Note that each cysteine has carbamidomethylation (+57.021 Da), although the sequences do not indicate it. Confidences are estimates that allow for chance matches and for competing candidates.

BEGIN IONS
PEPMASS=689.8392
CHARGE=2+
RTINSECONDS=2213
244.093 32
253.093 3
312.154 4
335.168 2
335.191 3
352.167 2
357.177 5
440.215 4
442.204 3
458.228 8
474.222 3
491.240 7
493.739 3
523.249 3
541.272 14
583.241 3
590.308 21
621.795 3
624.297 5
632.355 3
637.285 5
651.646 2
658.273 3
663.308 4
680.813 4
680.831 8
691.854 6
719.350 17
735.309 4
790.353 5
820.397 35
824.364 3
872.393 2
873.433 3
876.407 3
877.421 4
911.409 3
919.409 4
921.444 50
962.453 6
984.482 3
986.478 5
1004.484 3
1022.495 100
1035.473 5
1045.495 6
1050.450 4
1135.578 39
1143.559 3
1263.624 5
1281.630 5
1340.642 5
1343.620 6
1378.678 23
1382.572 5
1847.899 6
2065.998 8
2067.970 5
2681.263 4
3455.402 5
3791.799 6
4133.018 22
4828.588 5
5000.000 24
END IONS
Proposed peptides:
#1 DQITTTEVNMAR: 99%
Modifications: none; Formula: C55H95N17O22S; Error: +5.8 ppm; Matched intensity: 55%; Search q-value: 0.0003; Stretches of unproven order: D1-Q2, N9-R12
Peak identities: 491.240: y4, 590.308: y5, 719.350: y6, 820.397: y7, 921.444: y8, 1022.495: y9, 1135.578: y10, 244.093: b2, 357.177: b3, 458.228: b4, 1004.484: y9-H2O, 440.215: b4-H2O, 680.831: parent-H2O²⁺

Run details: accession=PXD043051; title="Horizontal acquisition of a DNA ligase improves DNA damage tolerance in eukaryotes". The sample under study is from Adineta vaga. Sample details: material: whole animal soluble protein extract. The proteins were cleaved with trypsin. The peptides were measured on timsTOF Pro.